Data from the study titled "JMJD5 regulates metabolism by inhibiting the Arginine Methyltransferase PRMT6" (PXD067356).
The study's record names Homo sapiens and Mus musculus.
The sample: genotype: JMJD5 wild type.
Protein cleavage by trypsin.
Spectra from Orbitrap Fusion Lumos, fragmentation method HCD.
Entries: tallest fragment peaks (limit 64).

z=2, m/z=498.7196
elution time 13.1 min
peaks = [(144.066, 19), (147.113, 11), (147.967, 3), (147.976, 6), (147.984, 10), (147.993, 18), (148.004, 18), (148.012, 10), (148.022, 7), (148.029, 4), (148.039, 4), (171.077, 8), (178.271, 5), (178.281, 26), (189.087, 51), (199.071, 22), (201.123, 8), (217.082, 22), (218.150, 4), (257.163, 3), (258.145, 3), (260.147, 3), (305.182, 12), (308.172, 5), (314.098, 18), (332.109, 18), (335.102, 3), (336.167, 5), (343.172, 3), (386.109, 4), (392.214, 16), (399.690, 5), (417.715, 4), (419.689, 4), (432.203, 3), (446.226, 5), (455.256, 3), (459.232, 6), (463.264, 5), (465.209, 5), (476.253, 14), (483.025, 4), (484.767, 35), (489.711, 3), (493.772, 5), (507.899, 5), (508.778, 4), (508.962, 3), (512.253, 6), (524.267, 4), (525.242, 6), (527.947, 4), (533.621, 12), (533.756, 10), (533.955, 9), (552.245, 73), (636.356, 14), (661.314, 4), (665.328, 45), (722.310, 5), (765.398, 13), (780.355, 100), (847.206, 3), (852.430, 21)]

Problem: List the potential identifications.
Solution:
1. DTDIC[Carbamidomethyl]SSAK, probability 0.99

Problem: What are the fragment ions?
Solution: 147.113 [y1]; 189.087 [a2]; 199.071 [b2-18]; 201.123 [y2-17]; 217.082 [b2]; 218.150 [y2]; 305.182 [y3]; 314.098 [b3-18]; 332.109 [b3]; 335.102 [int(C[Carbamidomethyl]SS)]; 392.214 [y4]; 432.203 [y8-18^2+]; 489.711 [precursor-18^2+]; 552.245 [y5]; 665.328 [y6]; 780.355 [y7]